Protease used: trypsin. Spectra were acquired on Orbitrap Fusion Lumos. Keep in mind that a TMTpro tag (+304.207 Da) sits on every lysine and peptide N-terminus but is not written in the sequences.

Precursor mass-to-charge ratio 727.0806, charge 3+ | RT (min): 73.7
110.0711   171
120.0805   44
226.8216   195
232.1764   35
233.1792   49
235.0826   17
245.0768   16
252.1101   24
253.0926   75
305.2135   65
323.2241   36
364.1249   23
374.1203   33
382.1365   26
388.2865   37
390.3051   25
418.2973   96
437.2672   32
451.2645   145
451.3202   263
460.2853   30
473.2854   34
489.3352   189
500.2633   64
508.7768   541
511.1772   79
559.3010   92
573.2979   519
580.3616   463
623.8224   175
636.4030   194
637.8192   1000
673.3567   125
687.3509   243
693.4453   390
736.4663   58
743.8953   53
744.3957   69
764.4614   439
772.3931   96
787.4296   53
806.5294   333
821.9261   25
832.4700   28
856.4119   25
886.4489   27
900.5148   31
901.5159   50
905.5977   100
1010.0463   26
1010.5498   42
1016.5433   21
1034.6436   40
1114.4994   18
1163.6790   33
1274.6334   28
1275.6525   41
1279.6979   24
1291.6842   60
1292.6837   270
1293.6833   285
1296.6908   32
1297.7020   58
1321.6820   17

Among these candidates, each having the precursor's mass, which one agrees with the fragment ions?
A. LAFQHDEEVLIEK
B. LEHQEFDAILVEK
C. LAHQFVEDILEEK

Choose A, LAFQHDEEVLIEK.

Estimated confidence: 99%
Annotation:
* 110.0711 = imm. H
* 120.0805 = imm. F
* 245.0768 = internal-DE
* 253.0926 = internal-HD
* 305.2135 = cleaved tag
* 364.1249 = internal-HDE-H2O
* 374.1203 = internal-DEE
* 382.1365 = internal-HDE
* 390.3051 = a1+
* 418.2973 = b1+
* 451.2645 = b5++
* 451.3202 = y1+
* 489.3352 = b2+
* 500.2633 = b6-NH3++
* 508.7768 = b6++
* 511.1772 = internal-HDEE
* 573.2979 = b7++
* 580.3616 = y2+
* 636.4030 = b3+
* 637.8192 = b8++
* 687.3509 = b9++
* 693.4453 = y3+
* 736.4663 = a4+
* 743.8953 = b10++
* 744.3957 = b10++ isotope
* 764.4614 = b4+
* 806.5294 = y4+
* 901.5159 = b5+
* 905.5977 = y5+
* 1016.5433 = b6+
* 1034.6436 = y6+
* 1163.6790 = y7+
* 1274.6334 = b8+
Probably mixed in: NHDTGVSPVFAGGVEYAITPEIATR, charge 4, m/z 727.13; its peaks: y4+ 460.2853, b4+ 772.3931, y7+ 787.4296, y8+ 900.5148